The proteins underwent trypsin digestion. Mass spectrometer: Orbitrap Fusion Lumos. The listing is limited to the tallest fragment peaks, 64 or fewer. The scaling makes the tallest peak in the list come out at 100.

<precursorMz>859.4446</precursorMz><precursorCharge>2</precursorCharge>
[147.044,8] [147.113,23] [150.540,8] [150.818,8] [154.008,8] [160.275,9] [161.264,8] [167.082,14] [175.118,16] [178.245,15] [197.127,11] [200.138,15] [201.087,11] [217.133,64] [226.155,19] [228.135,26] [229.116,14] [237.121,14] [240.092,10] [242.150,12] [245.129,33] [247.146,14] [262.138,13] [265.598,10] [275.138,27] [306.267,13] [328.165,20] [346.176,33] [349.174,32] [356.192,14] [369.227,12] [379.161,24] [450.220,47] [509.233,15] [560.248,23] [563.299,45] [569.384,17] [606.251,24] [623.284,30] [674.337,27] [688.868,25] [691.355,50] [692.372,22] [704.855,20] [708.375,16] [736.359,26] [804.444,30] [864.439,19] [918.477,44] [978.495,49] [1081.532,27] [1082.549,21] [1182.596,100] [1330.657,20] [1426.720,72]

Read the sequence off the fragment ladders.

Neutral precursor mass: 1716.875 Da, from m/z 859.4446 at charge 2+.

The y-ion series, read from the C-terminus, with a start of 19.018 (water plus a proton):
y1 147.113: +128.095 = K
y2 262.138: +115.025 = D
y3 349.174: +87.036 = S
y4 450.220: +101.046 = T
y5 563.299: +113.079 = L/I
y6 691.355: +128.056 = Q
y7 804.444: +113.089 = L/I
y8 918.477: +114.033 = N
y9 1081.532: +163.055 = Y
y10 1182.596: +101.064 = T
y12 1426.720: +244.124 = maybe F + P, or L/I + M; order not shown
Spacing between the final y ion and MH+: 291.16 = maybe K + Y; order not shown

Reading, N- to C-terminus: {291.16}{244.124}TYNLQLTSDK (unresolved stretches are given as masses). Mass does not tell L from I, so L stands for either.

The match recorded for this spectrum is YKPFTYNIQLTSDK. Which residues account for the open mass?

Gap 291.16 -> YK (291.158)
Gap 244.124 -> PF (244.121)
Calculated mass 1716.872 Da; observed 1716.875 Da.

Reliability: 0.99
Identified fragments:
147.11 → y1 +K
262.14 → y2 +D
349.17 → y3 +S
450.22 → y4 +T
563.30 → y5 +L
691.36 → y6 +Q
804.44 → y7 +I
918.48 → y8 +N
1081.53 → y9 +Y
1182.60 → y10 +T
1426.72 → y12 +PF
674.34 → y6-NH3
704.86 → y12-H2O(2+)
275.14 → b2-NH3
200.14 → int(NI-CO)
217.13 → int(PF-CO)
226.16 → int(KP)
228.14 → int(NI)
242.15 → int(IQ)
245.13 → int(PF)
328.17 → int(PFT-H2O)
346.18 → int(PFT)
356.19 → int(NIQ)
379.16 → int(TYN)
623.28 → int(PFTYN)
736.36 → int(PFTYNI)